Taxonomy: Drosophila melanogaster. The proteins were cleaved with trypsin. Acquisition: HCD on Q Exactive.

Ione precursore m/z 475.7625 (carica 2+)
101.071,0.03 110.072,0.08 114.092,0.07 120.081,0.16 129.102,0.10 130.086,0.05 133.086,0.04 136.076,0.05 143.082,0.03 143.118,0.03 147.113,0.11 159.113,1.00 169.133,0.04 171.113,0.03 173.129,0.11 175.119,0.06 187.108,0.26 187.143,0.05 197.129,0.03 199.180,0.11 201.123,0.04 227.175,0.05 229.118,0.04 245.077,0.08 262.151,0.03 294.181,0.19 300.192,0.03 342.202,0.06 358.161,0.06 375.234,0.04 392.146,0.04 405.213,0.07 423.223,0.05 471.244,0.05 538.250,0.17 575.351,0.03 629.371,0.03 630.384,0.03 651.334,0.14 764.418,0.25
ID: SVLIDEFK [99%]
Modified residues: none
Theoretical neutral mass: 949.5120 Da
Share of listed intensity explained: 80%
Backbone bonds with an ion: 6 of 7
Organism: Drosophila melanogaster
Observed mass: 949.510 Da
Residues the ladder does not order: S1-V2
Fragment annotation: 159.11 is a2+, 187.11 is b2+, 764.42 is y6+, 294.18 is y2+, 538.25 is y4+, 120.08 is F immonium, 651.33 is y5+, 199.18 is LI-CO internal, 147.11 is y1+, 129.10 is y1-H2O+, 245.08 is DE internal, 405.21 is y3-H2O+, 358.16 is IDE internal, 342.20 is LID internal, 471.24 is LIDE internal, 227.18 is LI internal, 423.22 is y3+, 130.09 is y1-NH3+, 229.12 is ID internal, 201.12 is ID-CO internal, 392.15 is DEF internal, 300.19 is b3+